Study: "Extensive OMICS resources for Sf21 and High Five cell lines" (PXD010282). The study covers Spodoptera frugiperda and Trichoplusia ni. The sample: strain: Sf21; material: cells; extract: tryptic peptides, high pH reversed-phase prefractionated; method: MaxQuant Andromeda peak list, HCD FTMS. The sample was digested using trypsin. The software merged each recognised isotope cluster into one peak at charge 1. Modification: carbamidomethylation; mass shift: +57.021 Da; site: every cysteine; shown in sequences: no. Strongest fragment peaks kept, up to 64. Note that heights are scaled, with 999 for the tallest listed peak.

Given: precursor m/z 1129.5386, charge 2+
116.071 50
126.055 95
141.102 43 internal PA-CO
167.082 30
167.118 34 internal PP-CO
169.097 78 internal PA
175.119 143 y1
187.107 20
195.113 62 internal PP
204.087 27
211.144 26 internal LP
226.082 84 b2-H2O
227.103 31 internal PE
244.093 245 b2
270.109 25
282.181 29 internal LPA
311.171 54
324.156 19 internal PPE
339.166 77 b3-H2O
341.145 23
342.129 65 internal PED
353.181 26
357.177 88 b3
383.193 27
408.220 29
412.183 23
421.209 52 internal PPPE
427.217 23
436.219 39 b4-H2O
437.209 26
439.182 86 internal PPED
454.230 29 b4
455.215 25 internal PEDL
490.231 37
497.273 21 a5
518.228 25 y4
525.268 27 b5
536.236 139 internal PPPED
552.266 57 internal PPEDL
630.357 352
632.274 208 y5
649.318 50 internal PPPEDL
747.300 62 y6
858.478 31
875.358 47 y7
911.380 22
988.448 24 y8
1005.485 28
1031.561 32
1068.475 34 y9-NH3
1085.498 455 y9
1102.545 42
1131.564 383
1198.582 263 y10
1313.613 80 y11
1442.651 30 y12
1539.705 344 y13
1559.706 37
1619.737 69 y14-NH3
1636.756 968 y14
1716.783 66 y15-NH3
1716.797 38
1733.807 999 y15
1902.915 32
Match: ENLPAPPPEDLPLQDNNNDR - 0.50; alternatively ENLPAPPPEDIPLQDNNNDR - 0.50
Measured neutral mass: 2257.063 Da